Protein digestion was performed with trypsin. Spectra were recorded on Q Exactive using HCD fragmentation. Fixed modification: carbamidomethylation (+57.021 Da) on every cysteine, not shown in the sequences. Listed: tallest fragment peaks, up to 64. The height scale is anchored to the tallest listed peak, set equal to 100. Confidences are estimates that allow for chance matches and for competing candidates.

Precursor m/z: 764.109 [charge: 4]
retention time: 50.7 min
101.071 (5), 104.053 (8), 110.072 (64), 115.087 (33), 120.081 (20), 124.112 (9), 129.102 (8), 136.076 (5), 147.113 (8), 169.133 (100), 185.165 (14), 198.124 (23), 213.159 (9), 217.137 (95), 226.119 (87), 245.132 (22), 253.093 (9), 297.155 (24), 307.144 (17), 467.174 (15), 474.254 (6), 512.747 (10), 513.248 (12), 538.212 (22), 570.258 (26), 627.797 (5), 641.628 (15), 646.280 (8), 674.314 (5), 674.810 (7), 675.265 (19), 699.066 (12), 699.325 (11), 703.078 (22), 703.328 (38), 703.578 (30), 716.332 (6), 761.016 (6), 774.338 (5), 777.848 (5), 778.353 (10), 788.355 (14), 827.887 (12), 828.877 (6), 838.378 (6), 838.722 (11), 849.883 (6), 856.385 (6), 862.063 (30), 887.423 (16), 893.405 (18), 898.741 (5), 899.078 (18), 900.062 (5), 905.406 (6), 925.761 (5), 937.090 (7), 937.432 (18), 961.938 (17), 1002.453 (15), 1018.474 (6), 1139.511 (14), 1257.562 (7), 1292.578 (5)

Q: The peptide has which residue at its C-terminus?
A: K, lysine.

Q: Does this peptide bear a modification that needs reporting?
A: Negative.

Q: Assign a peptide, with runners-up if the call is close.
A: IMPQASFDQLHMVSETVHDVLHACCK
ID confidence: 0.99

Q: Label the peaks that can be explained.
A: 147.113 [y1], 307.144 [y2], 467.174 [y3], 538.212 [y4], 675.265 [y5], 788.355 [y6], 887.423 [y7], 1002.453 [y8], 1139.511 [y9], 570.258 [y9^2], 778.353 [y13^2], 827.887 [y14^2], 893.405 [y15^2], 961.938 [y16^2], 641.628 [y16^3], 838.378 [y21^3], 862.063 [y22^3], 703.078 [y24^4], 245.132 [b2], 1018.474 [b9], 129.102 [y1-H2O], 217.137 [a2], 185.165 [internal-VL-CO], 198.124 [internal-PQ-CO], 213.159 [internal-VL], 226.119 [internal-PQ], 253.093 [internal-HD], 297.155 [internal-PQA], 646.280 [internal-PQASFD], 101.071 [Q immonium], 104.053 [M immonium], 110.072 [H immonium], 120.081 [F immonium], 703.328 [y24^4 M+1], 703.578 [y24^4 M+2]